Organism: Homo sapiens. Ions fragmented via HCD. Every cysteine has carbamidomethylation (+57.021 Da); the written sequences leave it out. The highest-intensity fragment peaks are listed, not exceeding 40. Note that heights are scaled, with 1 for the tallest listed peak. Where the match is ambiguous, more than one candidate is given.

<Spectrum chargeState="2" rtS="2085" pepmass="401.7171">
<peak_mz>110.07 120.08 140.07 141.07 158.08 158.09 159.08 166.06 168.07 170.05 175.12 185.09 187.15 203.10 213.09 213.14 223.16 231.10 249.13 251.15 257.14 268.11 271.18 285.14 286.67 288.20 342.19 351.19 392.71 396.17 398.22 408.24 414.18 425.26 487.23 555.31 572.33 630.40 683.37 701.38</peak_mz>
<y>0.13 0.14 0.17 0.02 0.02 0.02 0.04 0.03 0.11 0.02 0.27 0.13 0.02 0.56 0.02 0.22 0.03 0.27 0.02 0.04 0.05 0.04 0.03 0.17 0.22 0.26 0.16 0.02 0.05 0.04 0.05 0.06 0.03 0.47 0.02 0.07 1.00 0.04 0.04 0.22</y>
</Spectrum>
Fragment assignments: {"572.33": "y4", "203.10": "a2", "425.26": "y3", "175.12": "y1", "231.10": "b2", "288.20": "y2", "286.67": "y4^2+", "701.38": "y5", "285.14": "FH internal", "120.08": "F immonium", "110.07": "H immonium", "555.31": "y4-NH3", "408.24": "y3-NH3", "392.71": "precursor-H2O^2+", "398.22": "FHI internal", "257.14": "FH-CO internal", "251.15": "HI internal", "271.18": "y2-NH3", "223.16": "HI-CO internal", "414.18": "Q(deam)FH internal", "213.09": "b2-H2O", "351.19": "y5^2+", "158.09": "y1-NH3"}
Best candidate: TQ(deam)FHIR 99%
Modifications: deamidation on Q2 | Formula: C36H55N11O10 | Residues the ladder does not order: none